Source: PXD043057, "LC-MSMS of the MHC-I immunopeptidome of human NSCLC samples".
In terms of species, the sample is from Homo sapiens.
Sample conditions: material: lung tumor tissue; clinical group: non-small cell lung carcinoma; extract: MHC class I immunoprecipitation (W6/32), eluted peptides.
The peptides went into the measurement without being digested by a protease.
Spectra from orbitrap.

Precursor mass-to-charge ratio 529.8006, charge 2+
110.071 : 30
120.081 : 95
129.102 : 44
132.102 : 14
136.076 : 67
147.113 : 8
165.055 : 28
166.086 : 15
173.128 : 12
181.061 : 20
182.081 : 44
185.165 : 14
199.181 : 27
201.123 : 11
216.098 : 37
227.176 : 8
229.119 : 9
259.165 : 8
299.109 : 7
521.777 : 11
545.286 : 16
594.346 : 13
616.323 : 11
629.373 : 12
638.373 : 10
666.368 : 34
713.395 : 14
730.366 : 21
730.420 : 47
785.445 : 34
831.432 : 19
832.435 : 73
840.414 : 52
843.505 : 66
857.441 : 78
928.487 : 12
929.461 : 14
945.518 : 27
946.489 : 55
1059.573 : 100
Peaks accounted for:
- 132.102: y1
- 216.098: b2
- 229.119: y2-NH3
- 713.395: y6-NH3
- 730.420: y6
- 843.505: y7
Match: SQISRLQNI
Estimated confidence: 0.90
Modified residues: none | Bond coverage: 3 of 8 | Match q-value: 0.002